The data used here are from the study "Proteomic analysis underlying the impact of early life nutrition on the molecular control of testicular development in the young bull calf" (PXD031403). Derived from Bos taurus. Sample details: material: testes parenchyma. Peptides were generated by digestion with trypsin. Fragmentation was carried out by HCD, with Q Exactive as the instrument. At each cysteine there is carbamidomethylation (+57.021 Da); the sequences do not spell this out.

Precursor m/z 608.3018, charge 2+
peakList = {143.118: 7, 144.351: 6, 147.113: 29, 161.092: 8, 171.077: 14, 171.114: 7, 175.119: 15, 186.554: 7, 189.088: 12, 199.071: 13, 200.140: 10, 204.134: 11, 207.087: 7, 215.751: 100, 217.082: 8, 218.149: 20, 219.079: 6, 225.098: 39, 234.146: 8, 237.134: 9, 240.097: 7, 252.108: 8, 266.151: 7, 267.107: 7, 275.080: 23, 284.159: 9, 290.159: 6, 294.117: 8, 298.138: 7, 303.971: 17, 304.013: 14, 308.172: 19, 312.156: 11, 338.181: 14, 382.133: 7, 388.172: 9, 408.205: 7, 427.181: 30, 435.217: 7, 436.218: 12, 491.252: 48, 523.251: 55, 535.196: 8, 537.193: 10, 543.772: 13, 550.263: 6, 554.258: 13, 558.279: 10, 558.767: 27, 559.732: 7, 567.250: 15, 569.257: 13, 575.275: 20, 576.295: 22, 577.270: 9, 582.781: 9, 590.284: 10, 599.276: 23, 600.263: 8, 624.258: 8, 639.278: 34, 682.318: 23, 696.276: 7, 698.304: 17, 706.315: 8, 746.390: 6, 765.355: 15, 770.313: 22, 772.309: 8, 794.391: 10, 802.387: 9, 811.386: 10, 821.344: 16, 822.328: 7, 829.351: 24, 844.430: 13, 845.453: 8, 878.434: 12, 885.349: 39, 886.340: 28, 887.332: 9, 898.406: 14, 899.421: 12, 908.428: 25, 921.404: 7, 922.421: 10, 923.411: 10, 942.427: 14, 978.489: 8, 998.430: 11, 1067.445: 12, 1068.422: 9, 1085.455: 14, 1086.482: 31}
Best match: VAHNNLMAM[Oxidation]AK
How sure: 0.75
Alternative assignments: VAHNNLM[Oxidation]AMAK, 0.25
Precursor neutral mass: 1214.589 Da
Annotated peaks, taking the likeliest candidate: a2 at 143.12, y1 at 147.11, b2 at 171.11, y2-H2O at 200.14, y2 at 218.15, b3-H2O at 290.16, b3 at 308.17, y4 at 436.22, y9-CH4SO++ at 491.25, y9++ at 523.25, y10-NH3++ at 550.26, y10++ at 558.77, y7 at 794.39, y8-CH4SO at 844.43, y8 at 908.43
Likely co-fragmented peptide: ESIDMGM[Oxidation]NSSK, charge 2, m/z 607.76; its peaks: b2 at 217.08, y2 at 234.15, y4 at 435.22, y6 at 639.28, y7 at 770.31, y8 at 885.35, y9 at 998.43, y10 at 1085.46